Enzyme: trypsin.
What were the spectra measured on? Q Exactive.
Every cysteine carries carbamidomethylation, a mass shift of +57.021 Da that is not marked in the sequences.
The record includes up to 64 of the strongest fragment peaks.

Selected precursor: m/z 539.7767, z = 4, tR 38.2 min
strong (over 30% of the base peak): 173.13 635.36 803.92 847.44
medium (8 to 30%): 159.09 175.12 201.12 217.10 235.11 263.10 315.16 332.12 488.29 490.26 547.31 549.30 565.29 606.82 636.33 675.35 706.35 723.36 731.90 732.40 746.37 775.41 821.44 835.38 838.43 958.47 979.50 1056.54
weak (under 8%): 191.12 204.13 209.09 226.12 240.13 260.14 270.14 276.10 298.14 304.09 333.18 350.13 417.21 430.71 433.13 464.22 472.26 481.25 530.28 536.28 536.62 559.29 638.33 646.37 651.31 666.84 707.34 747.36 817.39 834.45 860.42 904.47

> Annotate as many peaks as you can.
175.12 y1 +R | 549.30 y5 | 636.33 y6 +S | 723.36 y7 +S | 860.42 y8 +H | 430.71 y8 2+ | 1056.54 y10 +PV | 606.82 y11 2+ +R | 675.35 y12 2+ +H | 731.90 y13 2+ +I | 775.41 y14 2+ +S | 803.92 y15 2+ +G | 536.28 y15 3+ | 847.44 y16 2+ +S | 565.29 y16 3+ | 263.10 b2 +FD | 350.13 b3 +S | 666.84 y12-NH3 2+ | 838.43 y16-H2O 2+ | 332.12 b3-H2O | 235.11 a2 | 173.13 internal-SI-CO | 201.12 internal-SI | 536.62 y15 3+ isotope | 732.40 y13 2+ isotope

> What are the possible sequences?
FDSISGSIHRPVHSSSSVTR, 0.99

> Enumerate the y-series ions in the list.
y1, y5, y6, y7, y8, y10, y11, y12, y13, y14, y15 and y16.

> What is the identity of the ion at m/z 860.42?
That's y8 at m/z 860.42, in other words the last 8 residues (HSSSSVTR), charge 1+.